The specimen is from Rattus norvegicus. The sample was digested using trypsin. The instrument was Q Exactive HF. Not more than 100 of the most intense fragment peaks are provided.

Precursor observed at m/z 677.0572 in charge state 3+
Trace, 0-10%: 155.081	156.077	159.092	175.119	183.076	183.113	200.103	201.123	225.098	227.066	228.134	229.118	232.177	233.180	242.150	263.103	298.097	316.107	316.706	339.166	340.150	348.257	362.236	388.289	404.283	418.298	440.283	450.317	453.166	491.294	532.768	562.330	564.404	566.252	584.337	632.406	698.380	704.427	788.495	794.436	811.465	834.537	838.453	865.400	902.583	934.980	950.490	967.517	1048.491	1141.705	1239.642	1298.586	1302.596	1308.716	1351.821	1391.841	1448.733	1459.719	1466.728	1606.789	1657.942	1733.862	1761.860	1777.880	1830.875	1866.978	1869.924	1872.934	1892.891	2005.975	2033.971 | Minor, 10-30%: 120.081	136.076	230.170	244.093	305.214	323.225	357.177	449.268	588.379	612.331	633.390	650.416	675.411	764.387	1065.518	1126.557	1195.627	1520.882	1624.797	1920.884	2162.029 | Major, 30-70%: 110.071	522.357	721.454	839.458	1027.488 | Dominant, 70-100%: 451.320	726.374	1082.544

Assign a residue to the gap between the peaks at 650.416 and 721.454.
It works out to 71.038, which fits alanine (A) (residue mass 71.037).

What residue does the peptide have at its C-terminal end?
Lysine, symbol K.

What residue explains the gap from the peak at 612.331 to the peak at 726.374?
Delta = 114.043; match: asparagine (N) (residue mass 114.043).

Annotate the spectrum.
726.374 is b4; 451.320 is y1; 1082.544 is b7; 839.458 is b5; 522.357 is y2; 721.454 is y4; 612.331 is b3; 650.416 is y3; 244.093 is int. QD; 1065.518 is b7-NH3; 449.268 is b2; 305.214 is cleaved tag; 136.076 is Imm-Y; 633.390 is y3-NH3; 1195.627 is b8; 357.177 is int. LQD; 967.517 is b6; 834.537 is y5; 811.465 is a5; 242.150 is int. LQ; 950.490 is b6-NH3; 201.123 is int. DL-CO; 200.103 is int. AQ; 584.337 is a3; 229.118 is int. DL; 362.236 is b1; 1308.716 is b9; 704.427 is y4-NH3; 228.134 is int. NL; 632.406 is y3-H2O; 698.380 is a4

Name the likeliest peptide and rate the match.
(+304.21)-GSYNLQDLLAQAK(+304.21) (99%)